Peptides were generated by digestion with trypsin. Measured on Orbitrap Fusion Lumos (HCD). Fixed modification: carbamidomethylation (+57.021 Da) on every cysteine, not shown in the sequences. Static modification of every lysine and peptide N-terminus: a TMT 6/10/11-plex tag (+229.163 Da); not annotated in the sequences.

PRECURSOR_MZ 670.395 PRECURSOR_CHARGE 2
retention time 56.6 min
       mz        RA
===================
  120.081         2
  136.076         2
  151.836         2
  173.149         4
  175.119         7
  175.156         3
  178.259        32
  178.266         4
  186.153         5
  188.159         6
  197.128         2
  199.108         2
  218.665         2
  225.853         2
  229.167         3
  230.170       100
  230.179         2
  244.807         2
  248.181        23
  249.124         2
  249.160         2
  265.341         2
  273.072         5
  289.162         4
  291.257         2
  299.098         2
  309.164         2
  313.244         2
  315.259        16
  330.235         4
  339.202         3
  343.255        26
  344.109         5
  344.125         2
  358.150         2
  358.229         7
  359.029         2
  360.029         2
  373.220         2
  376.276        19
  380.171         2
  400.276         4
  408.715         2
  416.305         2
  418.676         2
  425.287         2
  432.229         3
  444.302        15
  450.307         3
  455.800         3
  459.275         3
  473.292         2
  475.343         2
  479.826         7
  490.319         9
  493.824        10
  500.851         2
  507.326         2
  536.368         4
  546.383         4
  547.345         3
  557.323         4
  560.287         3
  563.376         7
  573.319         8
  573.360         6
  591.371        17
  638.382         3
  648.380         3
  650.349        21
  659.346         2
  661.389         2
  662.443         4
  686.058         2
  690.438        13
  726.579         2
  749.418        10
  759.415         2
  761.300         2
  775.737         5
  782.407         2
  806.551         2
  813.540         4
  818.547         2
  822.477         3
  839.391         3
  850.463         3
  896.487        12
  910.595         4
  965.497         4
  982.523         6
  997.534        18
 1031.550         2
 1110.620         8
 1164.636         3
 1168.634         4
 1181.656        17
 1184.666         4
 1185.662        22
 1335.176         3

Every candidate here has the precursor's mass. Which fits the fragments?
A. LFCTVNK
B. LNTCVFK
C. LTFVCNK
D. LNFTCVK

C (LTFVCNK). b and y ions with a match: 7 for A, 3 for B, 11 for C and 4 for D.

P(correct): 99%
Annotation: 230.170 = cleaved tag; 343.255 = b(1); 650.349 = y(3); 376.276 = y(1); 997.534 = y(6); 591.371 = b(3); 315.259 = a(1); 444.302 = b(2); 690.438 = b(4); 896.487 = y(5); 749.418 = y(4); 490.319 = y(2); 563.376 = a(3); 573.360 = b(3)-H2O; 662.443 = a(4); 850.463 = b(5); 822.477 = a(5); 473.292 = y(2)-NH3; 661.389 = p-H2O^2; 416.305 = a(2); 120.081 = imm. F